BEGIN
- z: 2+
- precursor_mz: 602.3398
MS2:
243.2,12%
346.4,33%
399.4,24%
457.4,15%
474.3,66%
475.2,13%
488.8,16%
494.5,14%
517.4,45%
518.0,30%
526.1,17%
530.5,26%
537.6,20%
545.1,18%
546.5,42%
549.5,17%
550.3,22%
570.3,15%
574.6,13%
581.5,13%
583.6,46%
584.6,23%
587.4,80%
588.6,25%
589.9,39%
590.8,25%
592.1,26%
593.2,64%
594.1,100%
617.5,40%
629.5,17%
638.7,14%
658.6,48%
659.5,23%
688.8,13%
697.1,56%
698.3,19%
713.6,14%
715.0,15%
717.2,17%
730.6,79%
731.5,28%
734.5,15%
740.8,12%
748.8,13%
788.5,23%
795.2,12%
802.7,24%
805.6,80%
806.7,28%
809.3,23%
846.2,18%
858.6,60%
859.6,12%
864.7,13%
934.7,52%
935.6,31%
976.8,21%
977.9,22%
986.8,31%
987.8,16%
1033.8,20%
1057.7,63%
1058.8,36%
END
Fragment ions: y5 587.4, y7 805.6, b7 730.6, precursor-H2O++ 593.2, b10 1057.7, b8 858.6, y8 934.7, y6 658.6, y9++ 517.4, b5 546.5, b6 617.5, b10 iso1 1058.8, y3 346.4, y8 iso1 935.6, b9 986.8, b7 iso1 731.5, y7 iso1 806.7, y5 iso1 588.6, b4 399.4, y6 iso1 659.5, y9 1033.8, b9 iso1 987.8, y4-NH3 457.4, b8 iso1 859.6
Best hit: GIVEFALQQAK [firm]
Modified residues: none
Molecular formula: C55H90N14O16
Mass error: -0.7 ppm
Intensity explained: 51%
Backbone bonds with an ion: 9 of 10
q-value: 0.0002

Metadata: Derived from Selaginella moellendorffii. Sample details: run type: fraction series; material: green tissue; extract: native protein extract, size exclusion chromatography; fraction: SEC fraction 04. Proteolytic enzyme: trypsin. The mass spectrometer used for acquisition was Orbitrap Fusion Lumos. The fragment scans are low resolution (about ±0.5 m/z).